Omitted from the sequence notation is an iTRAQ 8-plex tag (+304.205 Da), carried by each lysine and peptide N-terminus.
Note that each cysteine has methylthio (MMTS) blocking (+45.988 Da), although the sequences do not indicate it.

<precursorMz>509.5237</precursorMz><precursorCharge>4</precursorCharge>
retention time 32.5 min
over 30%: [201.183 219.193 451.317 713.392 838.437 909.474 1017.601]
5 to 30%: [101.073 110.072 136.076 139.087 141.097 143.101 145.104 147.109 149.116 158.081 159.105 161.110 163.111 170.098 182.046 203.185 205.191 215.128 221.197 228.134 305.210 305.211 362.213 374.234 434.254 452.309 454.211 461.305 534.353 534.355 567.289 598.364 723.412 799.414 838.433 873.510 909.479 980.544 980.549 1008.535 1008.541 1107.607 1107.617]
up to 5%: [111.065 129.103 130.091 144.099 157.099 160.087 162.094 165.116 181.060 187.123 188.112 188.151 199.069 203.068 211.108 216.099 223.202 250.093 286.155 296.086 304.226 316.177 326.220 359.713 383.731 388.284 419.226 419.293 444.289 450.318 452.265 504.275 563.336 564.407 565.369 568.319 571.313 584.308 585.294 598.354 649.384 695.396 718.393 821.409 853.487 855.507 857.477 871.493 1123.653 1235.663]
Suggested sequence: RFDDAVVQSDM(+15.99)K
Match confidence: secure, 99%
PTMs: oxidation on M11
Elemental formula: C73[13C]14H143N23[15N]2O28S
Calculated monoisotopic mass: 2034.0665 Da
Explained intensity: 26%
Cleavages seen: 10 of 11
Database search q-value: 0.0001
Observed mass: 2034.066 Da
Assigned peaks:
whole tag 305.211
b(3) 2+ 362.213
y(1) 451.317
b(1) 461.305
y(2)-CH4SO 534.355
y(2) 598.354
y(3)-CH4SO 649.384
y(3) 713.392
b(3) 723.412
b(4)-NH3 821.409
b(4) 838.437
b(5) 909.474
a(6) 980.549
b(6) 1008.541
b(7) 1107.607
b(8) 1235.663

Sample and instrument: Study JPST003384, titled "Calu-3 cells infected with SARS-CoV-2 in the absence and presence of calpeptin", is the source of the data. Material from Homo sapiens was analysed. Conditions of this sample: strain: Calu-3; material: cells. The proteins had been digested by trypsin. Data acquired on TripleTOF 5600.